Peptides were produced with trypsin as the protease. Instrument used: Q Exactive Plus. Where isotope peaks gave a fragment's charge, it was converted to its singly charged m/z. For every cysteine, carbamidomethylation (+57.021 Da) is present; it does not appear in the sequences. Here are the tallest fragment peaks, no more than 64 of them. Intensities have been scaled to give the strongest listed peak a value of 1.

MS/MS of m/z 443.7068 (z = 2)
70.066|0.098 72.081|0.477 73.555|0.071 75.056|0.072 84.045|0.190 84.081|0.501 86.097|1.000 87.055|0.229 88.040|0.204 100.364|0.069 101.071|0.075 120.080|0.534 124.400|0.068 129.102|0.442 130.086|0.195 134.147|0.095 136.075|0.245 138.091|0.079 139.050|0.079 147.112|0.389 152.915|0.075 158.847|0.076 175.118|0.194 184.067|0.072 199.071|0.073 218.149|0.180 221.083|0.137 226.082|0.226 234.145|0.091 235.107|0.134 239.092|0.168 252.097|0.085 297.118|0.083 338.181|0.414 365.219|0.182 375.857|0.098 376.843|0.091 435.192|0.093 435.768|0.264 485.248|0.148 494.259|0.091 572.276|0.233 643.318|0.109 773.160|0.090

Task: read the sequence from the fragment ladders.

In neutral form, the 2+ precursor at m/z 443.7068 has a mass of 885.399 Da.

y series, reading in from the C-terminus, initial value water plus a proton (19.018):
y1 175.118: +156.100 = R
y2 338.181: +163.063 = Y
y3 485.248: +147.067 = F
y4 572.276: +87.028 = S
y5 643.318: +71.042 = A
Last y ion to MH+: 243.09 = a gap that may be D + Q, or E + N, or G + W (this step gives no order)

That gives [gap 243.09]ASFYR; these steps do not settle the rest.

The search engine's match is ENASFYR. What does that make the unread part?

- EN: calculated 243.086, observed 243.09
The peptide's calculated mass is 885.398 Da.

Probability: 99%
Peak assignments:
| m/z | ion |
|---|---|
| 84.045 | imm(E-H2O) |
| 87.055 | imm(N) |
| 120.080 | imm(F) |
| 136.075 | imm(Y) |
| 175.118 | y1+ |
| 226.082 | b2-H2O+ |
| 297.118 | b3-H2O+ |
| 338.181 | y2+ |
| 435.192 | precursor-NH3++ |
| 485.248 | y3+ |
| 572.276 | y4+ |
| 643.318 | y5+ |